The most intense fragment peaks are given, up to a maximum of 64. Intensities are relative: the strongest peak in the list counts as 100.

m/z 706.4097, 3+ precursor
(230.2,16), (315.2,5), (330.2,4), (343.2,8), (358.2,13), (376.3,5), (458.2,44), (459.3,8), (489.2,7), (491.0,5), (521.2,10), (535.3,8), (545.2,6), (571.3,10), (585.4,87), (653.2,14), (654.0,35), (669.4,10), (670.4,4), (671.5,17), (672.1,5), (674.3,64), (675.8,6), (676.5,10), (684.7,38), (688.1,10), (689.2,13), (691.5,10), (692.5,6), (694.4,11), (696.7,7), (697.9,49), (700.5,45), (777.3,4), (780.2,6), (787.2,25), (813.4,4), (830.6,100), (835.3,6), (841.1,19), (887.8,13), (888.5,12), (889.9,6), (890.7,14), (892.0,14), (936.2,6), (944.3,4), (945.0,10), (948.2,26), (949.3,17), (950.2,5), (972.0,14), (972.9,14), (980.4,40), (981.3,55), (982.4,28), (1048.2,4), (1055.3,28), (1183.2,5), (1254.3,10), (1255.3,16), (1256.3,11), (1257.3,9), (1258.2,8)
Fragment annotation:
| m/z | ion |
|---|---|
| 780.2 | y6 |
| 787.2 | y12++ |
| 830.6 | y13++ +S |
| 887.8 | y14++ +D |
| 343.2 | b1 +[TMT6plex]-I |
| 458.2 | b2 +D |
| 545.2 | b3 +S |
| 585.4 | b7++ |
| 669.4 | b9++ +PA |
| 777.3 | b11++ +SQ |
| 841.1 | b12++ +Q |
| 890.7 | b13++ +V |
| 972.0 | b14++ +Y |
| 315.2 | a1 |
| 671.5 | a5 |
| 700.5 | precursor-H2O+++ |
| 459.3 | b2 M+1 |
Putative IDs:
#1 [TMT6plex]-IDSPGLK[TMT6plex]PASQQVYR (almost certain)
PTMs: a TMT 6/10/11-plex tag on the N-terminus and a TMT 6/10/11-plex tag on K7
Chemical formula: C89[13C]8H159N23[15N]2O27
Monoisotopic mass: 2116.2046 Da
Mass error: +1.2 ppm
Cleavages seen: 9 of 14
From protein: Zona occludens protein 1 (Tjp1, B9EHJ3)
Position in protein: 910-924
Species: Mus musculus
Precursor neutral mass: 2116.207 Da
Order not shown by the fragments: P4-K7, P8-A9, S10-Q11

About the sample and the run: The sample was prepared from Mus musculus. Proteins were cut into peptides with trypsin. Fragmented by CID. Fragment m/z values are accurate only to about 0.5.